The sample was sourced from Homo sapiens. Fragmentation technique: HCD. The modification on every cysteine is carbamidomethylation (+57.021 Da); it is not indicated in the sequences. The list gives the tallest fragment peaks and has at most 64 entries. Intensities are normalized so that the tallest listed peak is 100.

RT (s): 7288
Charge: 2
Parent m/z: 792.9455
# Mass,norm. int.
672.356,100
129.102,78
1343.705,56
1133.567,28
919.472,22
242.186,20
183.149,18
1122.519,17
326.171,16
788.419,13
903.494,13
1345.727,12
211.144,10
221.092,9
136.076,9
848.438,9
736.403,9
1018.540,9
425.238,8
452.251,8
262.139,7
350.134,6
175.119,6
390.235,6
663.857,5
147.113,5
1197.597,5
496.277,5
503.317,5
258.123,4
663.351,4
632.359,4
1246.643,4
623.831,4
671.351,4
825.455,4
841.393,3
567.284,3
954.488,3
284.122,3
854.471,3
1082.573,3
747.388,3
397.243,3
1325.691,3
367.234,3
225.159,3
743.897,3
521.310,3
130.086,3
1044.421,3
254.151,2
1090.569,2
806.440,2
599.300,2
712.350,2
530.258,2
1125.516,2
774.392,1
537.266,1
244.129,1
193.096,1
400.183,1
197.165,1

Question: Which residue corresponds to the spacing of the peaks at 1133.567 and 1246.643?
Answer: The spacing comes out at 113.076. That corresponds to leucine or isoleucine (L/I), residue mass 113.084.

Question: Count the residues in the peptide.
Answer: 14 amino acid residues.

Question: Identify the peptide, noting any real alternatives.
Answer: {"LKPIDVATDEIKDK": "99%"}

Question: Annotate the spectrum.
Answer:
147.113 → y1 +K
262.139 → y2 +D
390.235 → y3 +K
503.317 → y4 +I
632.359 → y5 +E
747.388 → y6 +D
848.438 → y7 +T
919.472 → y8 +A
1018.540 → y9 +V
1133.567 → y10 +D
567.284 → y10++
1246.643 → y11 +I
623.831 → y11++
1343.705 → y12 +P
672.356 → y12++
736.403 → y13++ +K
242.186 → b2 +LK
1082.573 → b10
129.102 → y1-H2O
130.086 → y1-NH3
244.129 → y2-H2O
1325.691 → y12-H2O
663.351 → y12-H2O++
225.159 → b2-NH3
183.149 → internal-PI-CO
211.144 → internal-PI
326.171 → internal-PID
425.238 → internal-PIDV
496.277 → internal-PIDVA
663.857 → y12-H2O++ isotope

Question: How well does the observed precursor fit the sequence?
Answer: m/z (calc) = 792.9458; error = -0.4 ppm.